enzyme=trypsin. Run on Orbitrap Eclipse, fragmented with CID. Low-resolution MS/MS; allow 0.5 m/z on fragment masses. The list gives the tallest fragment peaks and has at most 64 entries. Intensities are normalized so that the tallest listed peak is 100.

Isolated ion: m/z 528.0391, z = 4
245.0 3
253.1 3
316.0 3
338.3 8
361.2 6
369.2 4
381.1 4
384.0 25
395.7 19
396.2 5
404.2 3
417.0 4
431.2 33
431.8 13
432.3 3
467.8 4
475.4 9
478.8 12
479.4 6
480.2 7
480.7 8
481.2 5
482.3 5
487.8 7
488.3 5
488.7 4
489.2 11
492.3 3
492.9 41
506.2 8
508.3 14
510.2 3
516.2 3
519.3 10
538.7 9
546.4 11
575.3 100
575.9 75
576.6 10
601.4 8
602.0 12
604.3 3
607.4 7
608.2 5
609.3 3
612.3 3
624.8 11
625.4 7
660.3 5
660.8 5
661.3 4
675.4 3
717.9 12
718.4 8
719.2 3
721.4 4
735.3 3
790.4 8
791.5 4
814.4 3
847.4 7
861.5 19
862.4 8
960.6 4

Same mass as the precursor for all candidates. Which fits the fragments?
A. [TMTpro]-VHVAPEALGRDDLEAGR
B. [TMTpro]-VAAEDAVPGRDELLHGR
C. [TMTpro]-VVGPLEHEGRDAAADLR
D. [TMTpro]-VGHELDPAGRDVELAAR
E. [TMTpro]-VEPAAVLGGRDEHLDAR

Which one? B, [TMTpro]-VAAEDAVPGRDELLHGR. How many b and y ions match? 4 for A, 17 for B, 5 for C, 1 for D and 5 for E.

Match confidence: very high, 99%
Assignments: 369.2 [y3] | 384.0 [y10+++] | 395.7 [b5++] | 404.2 [b1] | 431.2 [b6++] | 475.4 [b2] | 489.2 [y8-H2O++] | 546.4 [b3] | 575.3 [y10++] | 624.8 [y11++] | 660.3 [y12++] | 675.4 [b4] | 717.9 [y13++] | 790.4 [b5] | 791.5 [b5 iso1] | 814.4 [b13++] | 861.5 [b6] | 862.4 [b6 iso1] | 960.6 [b7]